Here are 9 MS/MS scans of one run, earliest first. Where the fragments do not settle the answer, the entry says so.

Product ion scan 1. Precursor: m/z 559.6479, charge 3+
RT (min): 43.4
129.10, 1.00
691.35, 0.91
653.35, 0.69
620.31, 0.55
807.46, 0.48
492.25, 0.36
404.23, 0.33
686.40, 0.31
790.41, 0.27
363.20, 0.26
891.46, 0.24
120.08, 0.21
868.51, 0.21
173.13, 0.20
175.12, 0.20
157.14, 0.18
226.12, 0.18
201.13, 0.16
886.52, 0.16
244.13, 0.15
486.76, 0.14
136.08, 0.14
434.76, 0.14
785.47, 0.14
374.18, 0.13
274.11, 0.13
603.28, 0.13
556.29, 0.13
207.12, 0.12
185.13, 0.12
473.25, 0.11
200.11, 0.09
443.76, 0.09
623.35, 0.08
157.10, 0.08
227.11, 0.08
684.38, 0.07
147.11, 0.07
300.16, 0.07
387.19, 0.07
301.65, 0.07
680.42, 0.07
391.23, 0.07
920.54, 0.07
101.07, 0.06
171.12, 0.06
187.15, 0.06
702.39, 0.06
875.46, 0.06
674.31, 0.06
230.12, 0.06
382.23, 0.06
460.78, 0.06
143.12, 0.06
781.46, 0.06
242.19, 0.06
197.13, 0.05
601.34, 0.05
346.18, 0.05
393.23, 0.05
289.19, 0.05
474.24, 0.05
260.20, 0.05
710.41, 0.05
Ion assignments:
y1 175.12
y3 363.20
y4 492.25
y5 620.31
y6 691.35
y6(2+) 346.18
y7 790.41
y8 891.46
b2 185.13
b6 686.40
b7 785.47
b8 886.52
b8(2+) 443.76
y4-H2O 474.24
y5-NH3 603.28
y5-H2O(2+) 301.65
y6-NH3 674.31
y9-H2O(2+) 486.76
b4-NH3(2+) 197.13
b8-H2O 868.51
b8-H2O(2+) 434.76
a2 157.14
internal VA-CO 143.12
internal VA 171.12
internal VT-CO 173.13
internal AQ 200.11
internal VT 201.13
internal PE 227.11
internal LK 242.19
internal PEF 374.18
internal PEFV 473.25
imm. Q 101.07
imm. F 120.08
Candidates, best first:
* ALKPEFVTVAQESTR via the M+1 peak, probability 99%
Calculated monoisotopic mass: 1674.8941 Da
Intensity explained: 56%

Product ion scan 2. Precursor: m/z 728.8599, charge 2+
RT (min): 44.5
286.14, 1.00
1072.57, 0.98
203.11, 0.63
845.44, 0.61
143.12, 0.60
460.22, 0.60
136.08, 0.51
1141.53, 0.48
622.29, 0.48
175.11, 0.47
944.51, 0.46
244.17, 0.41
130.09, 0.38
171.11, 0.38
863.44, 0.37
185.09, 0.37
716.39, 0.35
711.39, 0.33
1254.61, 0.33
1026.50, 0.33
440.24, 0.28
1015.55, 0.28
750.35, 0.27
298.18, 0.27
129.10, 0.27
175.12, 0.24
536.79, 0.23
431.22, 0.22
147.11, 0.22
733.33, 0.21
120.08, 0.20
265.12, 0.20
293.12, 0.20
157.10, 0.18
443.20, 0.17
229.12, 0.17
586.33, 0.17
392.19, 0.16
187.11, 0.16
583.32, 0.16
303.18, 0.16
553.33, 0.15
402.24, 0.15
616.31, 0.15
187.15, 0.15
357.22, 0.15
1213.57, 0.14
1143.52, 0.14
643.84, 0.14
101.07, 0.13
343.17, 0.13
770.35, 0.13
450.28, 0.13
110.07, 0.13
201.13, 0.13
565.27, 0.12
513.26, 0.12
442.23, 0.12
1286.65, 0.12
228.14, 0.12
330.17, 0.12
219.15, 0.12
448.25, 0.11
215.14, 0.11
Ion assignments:
y1 147.11
y4 565.27
y5 622.29
y6 750.35
y7 863.44
y8 1026.50
y9 1141.53
y10 1254.61
b2 203.11
b4 431.22
y1-H2O 129.10
y1-NH3 130.09
y3-H2O 460.22
y6-NH3 733.33
b2-H2O 185.09
b3-H2O 298.18
a2 175.11
internal TLD 330.17
internal LDY 392.19
imm. Q 101.07
imm. Y 136.08
Candidates, best first:
* TTLDYLQGSW[Oxidation]EK, probability 70%
* something unlisted, probability 30%

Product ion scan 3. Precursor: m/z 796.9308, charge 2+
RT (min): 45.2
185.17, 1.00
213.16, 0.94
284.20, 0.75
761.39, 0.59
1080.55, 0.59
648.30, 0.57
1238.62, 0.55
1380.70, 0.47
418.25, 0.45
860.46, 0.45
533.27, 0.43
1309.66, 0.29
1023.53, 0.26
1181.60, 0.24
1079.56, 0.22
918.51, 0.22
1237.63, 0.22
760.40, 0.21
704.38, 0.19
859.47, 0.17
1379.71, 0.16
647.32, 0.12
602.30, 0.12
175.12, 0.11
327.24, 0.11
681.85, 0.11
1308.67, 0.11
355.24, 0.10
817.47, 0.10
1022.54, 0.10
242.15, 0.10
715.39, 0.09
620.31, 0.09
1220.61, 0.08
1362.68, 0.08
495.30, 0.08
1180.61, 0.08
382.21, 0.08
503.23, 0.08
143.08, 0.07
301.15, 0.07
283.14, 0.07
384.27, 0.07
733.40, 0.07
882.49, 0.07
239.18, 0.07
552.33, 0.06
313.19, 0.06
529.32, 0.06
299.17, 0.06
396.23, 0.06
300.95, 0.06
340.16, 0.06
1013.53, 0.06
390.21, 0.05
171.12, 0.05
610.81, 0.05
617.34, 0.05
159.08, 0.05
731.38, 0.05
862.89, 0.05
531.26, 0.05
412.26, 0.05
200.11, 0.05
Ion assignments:
y1 175.12
y4 418.25
y5 533.27
y6 648.30
y7 761.39
y8 860.46
y9 1023.53
y10 1080.55
y11 1181.60
y12 1238.62
y13 1309.66
y14 1380.70
b2 213.16
b3 284.20
b4 355.24
b5 412.26
b8 733.40
y12-H2O 1220.61
y12-H2O(2+) 610.81
y14-H2O 1362.68
y14-H2O(2+) 681.85
y15-H2O(2+) 731.38
b6-H2O 495.30
b7-H2O 552.33
b8-H2O 715.39
a2 185.17
a4 327.24
a5 384.27
internal AA 143.08
internal GT 159.08
internal VA 171.12
internal AAG 200.11
internal VAA 242.15
internal VAAG 299.17
internal AAGT 301.15
Candidates, best first:
* IVAAGTGYVLN[Deamidated]DGSVR, probability 99%
Calculated monoisotopic mass: 1591.8206 Da
Precursor mass error: +16.6 ppm
Intensity explained: 75%

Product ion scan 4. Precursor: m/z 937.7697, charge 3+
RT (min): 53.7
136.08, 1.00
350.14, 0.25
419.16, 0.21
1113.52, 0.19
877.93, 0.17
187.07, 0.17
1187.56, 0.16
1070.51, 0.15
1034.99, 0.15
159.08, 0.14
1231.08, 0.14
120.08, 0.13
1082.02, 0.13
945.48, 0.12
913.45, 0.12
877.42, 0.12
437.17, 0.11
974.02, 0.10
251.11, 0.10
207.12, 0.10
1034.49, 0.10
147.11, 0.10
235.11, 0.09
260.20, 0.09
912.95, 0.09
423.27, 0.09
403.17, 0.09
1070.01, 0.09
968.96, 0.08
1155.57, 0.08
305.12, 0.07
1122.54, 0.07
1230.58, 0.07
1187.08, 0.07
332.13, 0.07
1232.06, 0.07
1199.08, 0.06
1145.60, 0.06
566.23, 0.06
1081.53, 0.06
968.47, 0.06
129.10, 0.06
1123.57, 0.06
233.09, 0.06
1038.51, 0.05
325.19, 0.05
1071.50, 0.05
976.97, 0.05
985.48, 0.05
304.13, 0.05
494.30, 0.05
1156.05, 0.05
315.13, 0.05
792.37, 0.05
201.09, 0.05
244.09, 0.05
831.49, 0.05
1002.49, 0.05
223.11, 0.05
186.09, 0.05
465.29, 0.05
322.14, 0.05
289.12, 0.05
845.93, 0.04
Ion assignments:
y1 147.11
y2 260.20
y3 423.27
y4 494.30
y8 985.48
y9 1122.54
y13(2+) 792.37
y15(2+) 877.42
y16(2+) 912.95
y17(2+) 976.97
y18(2+) 1034.49
y19(2+) 1070.01
y20(2+) 1113.52
y22(2+) 1230.58
b2 187.07
b3 350.14
b4 437.17
y1-H2O 129.10
y17-NH3(2+) 968.47
y18-CH4SO(2+) 1002.49
y20-CH4SO(2+) 1081.53
b3-H2O 332.13
b4-H2O 419.16
b5-H2O 566.23
a2 159.08
a3 322.14
internal AY-CO 207.12
internal YS-CO 223.11
internal YS-H2O 233.09
internal AY 235.11
internal DQ 244.09
internal YS 251.11
internal ADQ 315.13
imm. F 120.08
imm. Y 136.08
y15(2+) isotope 877.93
y16(2+) isotope 913.45
y17-NH3(2+) isotope 968.96
y18(2+) isotope 1034.99
y19(2+) isotope 1070.51
y20-CH4SO(2+) isotope 1082.02
y22(2+) isotope 1231.08
Candidates, best first:
* DAYSFSADQAGLDQAFHNM[Oxidation]ETAYIK via the M+2 peak, probability 99%
Calculated monoisotopic mass: 2808.2337 Da
Intensity explained: 77%

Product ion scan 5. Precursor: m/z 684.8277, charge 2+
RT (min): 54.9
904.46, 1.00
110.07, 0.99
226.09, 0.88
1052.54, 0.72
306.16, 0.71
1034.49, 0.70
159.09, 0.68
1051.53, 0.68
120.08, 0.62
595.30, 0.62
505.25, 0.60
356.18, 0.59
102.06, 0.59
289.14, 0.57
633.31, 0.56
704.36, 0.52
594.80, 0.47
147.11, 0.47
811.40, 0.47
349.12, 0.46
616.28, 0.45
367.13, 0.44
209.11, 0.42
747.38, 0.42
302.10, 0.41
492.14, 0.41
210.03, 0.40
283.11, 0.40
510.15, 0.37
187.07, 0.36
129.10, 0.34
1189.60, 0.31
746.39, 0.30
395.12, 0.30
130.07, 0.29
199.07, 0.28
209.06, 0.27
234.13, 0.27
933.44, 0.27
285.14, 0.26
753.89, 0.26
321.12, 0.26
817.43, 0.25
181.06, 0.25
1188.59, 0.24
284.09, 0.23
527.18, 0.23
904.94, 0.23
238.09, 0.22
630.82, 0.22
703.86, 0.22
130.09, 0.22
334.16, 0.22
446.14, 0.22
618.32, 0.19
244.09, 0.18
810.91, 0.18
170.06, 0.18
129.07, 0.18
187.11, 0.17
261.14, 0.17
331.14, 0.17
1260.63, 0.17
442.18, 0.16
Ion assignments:
y1 147.11
y5 618.32
y7 933.44
y8 1034.49
b2 334.16
y1-H2O 129.10
y1-NH3 130.09
a2 306.16
imm. E 102.06
imm. F 120.08
imm. W 159.09
Candidates, best first:
* WFTWENDLEK via the M+1 peak, probability 80%
* something unlisted, probability 20%

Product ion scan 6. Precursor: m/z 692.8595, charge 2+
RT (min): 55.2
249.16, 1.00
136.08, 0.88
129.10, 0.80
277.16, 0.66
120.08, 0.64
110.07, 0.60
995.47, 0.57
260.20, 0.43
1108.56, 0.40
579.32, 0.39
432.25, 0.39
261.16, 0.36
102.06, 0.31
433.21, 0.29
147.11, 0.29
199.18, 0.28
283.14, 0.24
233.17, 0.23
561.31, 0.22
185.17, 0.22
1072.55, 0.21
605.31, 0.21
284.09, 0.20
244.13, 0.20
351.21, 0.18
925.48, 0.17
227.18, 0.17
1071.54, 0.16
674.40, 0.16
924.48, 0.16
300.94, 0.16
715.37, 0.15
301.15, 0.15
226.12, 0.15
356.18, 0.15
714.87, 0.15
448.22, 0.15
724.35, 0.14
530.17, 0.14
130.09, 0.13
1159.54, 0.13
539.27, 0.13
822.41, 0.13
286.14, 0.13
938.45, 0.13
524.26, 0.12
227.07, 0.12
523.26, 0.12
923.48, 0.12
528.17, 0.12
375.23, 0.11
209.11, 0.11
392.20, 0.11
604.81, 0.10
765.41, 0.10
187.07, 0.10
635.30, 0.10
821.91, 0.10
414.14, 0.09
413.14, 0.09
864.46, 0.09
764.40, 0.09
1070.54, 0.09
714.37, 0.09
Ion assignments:
y1 147.11
y2 261.16
y3 392.20
y4 539.27
y6 724.35
y8 938.45
y9 995.47
y10 1108.56
b2 277.16
y1-H2O 129.10
y1-NH3 130.09
y2-NH3 244.13
a2 249.16
internal IGD 286.14
imm. F 120.08
imm. Y 136.08
Candidates, best first:
* YLIGDVNAFMNK, probability 99%
Calculated monoisotopic mass: 1383.6857 Da
Precursor mass error: +13.5 ppm
Intensity explained: 44%

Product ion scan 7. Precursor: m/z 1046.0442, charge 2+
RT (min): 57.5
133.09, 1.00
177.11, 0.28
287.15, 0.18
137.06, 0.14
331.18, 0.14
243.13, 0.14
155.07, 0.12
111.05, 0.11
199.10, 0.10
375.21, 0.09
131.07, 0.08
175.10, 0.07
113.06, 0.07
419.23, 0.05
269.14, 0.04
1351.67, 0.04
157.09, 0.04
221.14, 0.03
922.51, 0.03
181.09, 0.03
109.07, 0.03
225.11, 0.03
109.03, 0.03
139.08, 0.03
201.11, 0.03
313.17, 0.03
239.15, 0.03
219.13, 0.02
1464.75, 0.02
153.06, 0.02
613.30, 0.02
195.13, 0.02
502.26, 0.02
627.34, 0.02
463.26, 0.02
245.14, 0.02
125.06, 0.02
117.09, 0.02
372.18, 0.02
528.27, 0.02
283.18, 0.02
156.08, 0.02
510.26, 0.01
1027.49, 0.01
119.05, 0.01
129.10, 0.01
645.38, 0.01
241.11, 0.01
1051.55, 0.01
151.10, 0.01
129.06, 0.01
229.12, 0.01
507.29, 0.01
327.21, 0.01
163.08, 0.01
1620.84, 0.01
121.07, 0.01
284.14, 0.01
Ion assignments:
y1 156.08
y3 284.14
y6 613.30
y9 922.51
y10 1051.55
y13 1351.67
y14 1464.75
y16 1620.84
b3 372.18
b5 528.27
b6 627.34
b5-H2O 510.26
Candidates, best first:
* ELEVGVIGNEEPIVSEIGAH, probability 90%
Calculated monoisotopic mass: 2090.0532 Da
Precursor mass error: +9.9 ppm
Intensity explained: 7%

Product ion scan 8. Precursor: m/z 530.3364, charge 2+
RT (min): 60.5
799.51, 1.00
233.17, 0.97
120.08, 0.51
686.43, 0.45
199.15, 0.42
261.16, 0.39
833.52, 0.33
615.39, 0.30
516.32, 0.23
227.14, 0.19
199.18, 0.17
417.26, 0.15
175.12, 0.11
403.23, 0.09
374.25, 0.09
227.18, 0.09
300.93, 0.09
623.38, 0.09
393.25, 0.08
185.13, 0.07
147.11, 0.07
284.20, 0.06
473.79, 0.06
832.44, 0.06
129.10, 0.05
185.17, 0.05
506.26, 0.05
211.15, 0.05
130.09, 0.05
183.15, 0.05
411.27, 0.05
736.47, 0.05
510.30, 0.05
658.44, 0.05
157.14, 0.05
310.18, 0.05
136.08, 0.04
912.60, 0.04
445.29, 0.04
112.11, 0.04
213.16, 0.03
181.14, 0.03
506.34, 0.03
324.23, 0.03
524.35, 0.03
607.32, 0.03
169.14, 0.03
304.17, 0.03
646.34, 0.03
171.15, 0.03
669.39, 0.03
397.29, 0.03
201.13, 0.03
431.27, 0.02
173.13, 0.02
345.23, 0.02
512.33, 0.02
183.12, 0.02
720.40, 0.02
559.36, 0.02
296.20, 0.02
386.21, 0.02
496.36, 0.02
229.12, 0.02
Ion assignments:
y1 175.12
y2 304.17
y3 403.23
y4 516.32
y5 615.39
y6 686.43
y7 799.51
y8 912.60
b2 261.16
b3 374.25
b4 445.29
y3-NH3 386.21
a2 233.17
internal LA-CO 157.14
internal LA 185.13
internal VL-CO 185.17
internal IL-CO 199.18
internal VE-CO 201.13
internal VL 213.16
internal IL 227.18
internal VE 229.12
internal LAV 284.20
internal ILAV 397.29
imm. F 120.08
Candidates, best first:
* FILAVLVER, probability 99%
Calculated monoisotopic mass: 1058.6488 Da
Precursor mass error: +8.9 ppm
Intensity explained: 65%

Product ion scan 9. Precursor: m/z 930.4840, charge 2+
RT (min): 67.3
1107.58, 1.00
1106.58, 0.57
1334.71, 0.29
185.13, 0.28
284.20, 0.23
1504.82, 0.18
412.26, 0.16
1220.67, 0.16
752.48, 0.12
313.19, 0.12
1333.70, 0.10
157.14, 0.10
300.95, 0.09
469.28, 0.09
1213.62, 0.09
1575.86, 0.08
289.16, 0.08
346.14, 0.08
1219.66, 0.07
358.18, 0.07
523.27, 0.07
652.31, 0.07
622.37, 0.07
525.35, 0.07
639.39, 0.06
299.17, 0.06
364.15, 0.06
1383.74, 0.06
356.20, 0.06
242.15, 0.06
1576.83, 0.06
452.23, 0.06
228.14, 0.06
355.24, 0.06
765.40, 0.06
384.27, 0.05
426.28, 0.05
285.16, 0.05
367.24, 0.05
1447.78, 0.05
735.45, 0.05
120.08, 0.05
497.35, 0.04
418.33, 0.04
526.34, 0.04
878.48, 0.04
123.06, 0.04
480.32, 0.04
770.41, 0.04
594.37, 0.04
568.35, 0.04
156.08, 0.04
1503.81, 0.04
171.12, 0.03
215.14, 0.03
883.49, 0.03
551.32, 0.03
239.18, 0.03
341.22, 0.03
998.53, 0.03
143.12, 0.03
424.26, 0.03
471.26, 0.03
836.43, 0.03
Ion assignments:
y1 156.08
y3 358.18
y4 471.26
y7 770.41
y9 998.53
y11 1213.62
y13 1383.74
b3 364.15
b3-H2O 346.14
imm. F 120.08
Candidates, best first:
* FSELGLSQDILDAITTH, probability 90%
Calculated monoisotopic mass: 1858.9313 Da
Precursor mass error: +11.9 ppm
Intensity explained: 9%

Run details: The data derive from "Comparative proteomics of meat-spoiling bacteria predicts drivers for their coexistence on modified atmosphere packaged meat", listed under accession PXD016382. Sample conditions: material: bacterial cells; medium: meat simulation medium; time: exponential growth phase. Cleavage enzyme: trypsin. Acquired on Q Exactive HF-X with HCD.